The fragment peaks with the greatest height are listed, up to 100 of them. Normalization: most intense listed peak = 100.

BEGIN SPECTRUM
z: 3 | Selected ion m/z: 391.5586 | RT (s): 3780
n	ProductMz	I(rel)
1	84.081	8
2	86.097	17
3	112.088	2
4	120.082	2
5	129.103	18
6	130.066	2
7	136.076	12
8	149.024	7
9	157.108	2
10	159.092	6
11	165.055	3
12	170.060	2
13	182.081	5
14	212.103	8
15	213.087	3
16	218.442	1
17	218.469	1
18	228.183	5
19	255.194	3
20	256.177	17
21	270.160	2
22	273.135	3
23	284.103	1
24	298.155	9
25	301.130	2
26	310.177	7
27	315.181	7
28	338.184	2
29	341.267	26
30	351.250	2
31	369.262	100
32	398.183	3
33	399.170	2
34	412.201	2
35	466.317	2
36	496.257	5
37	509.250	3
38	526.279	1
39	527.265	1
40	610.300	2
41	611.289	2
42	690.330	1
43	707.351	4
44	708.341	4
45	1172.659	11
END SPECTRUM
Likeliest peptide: RVLPPNWKY
Posterior probability: 99%
Lower-ranked matches: n/a
Formula: C57H85N15O12; Calculated mass: 1171.6502 Da; Error: +3.2 ppm; Explained intensity: 78%; Bond coverage: 7 of 8; Protein match: Small ribosomal subunit protein uS15 (RPS13, P62277); Position in protein: 133-141; Observed mass: 1171.654 Da; Order not fixed by the main ion series: R1-V2
Assignments:
* 369.262 = b(3)
* 341.267 = a(3)
* 256.177 = b(2)
* 86.097 = immonium L/I
* 136.076 = immonium Y
* 1172.659 = precursor
* 84.081 = immonium K-NH3
* 212.103 = int(PN)
* 310.177 = y(2)
* 315.181 = int(WK)
* 159.092 = immonium W
* 228.183 = a(2)
* 182.081 = y(1)
* 496.257 = y(3)
* 707.351 = y(5)
* 398.183 = int(PNW)
* 273.135 = int(NW-CO)
* 112.088 = immonium R-NH3
* 466.317 = b(4)
* 301.130 = int(NW)
* 610.300 = y(4)
* 351.250 = b(3)-H2O
* 690.330 = y(5)-NH3
* 526.279 = int(PNWK)

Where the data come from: Origin (species): Homo sapiens. The sample: extract: MHC class I immunoprecipitated peptides. A protease was not used on the sample before the peptides were measured. Measurements were performed with orbitrap as the instrument.